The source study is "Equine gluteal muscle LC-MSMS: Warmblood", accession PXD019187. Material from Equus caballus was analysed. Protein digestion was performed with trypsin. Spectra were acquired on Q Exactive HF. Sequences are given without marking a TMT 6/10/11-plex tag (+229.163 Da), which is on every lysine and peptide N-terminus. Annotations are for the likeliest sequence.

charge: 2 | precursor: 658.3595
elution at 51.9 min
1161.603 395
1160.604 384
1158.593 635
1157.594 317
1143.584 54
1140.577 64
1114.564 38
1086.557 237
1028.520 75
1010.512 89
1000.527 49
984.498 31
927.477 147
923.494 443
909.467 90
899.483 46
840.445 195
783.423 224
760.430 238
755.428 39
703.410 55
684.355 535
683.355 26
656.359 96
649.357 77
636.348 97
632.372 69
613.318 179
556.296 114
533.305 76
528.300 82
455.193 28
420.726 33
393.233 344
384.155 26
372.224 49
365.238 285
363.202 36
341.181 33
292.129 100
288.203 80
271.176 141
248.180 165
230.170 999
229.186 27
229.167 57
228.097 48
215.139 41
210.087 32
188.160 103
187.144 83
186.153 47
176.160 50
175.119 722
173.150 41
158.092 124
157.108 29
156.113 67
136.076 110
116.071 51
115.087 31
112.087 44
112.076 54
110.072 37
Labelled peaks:
175.119 y1 +R
288.203 y2 +L
533.305 y5 +GST
632.372 y6 +V
703.410 y7 +A
760.430 y8 +G
923.494 y9 +Y
393.233 b1 +Y
556.296 b2 +Y
613.318 b3 +G
684.355 b4 +A
783.423 b5 +V
840.445 b6 +G
927.477 b7 +S
1028.520 b8 +T
157.108 y1-H2O
158.092 y1-NH3
271.176 y2-NH3
372.224 y3-NH3
909.467 b7-H2O
1010.512 b8-H2O
365.238 a1
528.300 a2
656.359 a4
755.428 a5
899.483 a7
1000.527 a8
649.357 parent-H2O²⁺
187.144 internal-TL-CO
215.139 internal-TL
292.129 internal-YGA
112.087 R-NH3 immonium
136.076 Y immonium
230.170 tag ion
Call: YYGAVGSTLR
Assignment confidence: very strong
Molecular formula: C57[13C]4H95N14[15N]O17
Monoisotopic mass: 1314.7135 Da
Precursor mass error: -6.9 ppm
Cleavages seen: 9 of 9
Protein: Titin (TTN, A0A5F5PKC5)
Location: 31528-31537
Protein's organism: Equus caballus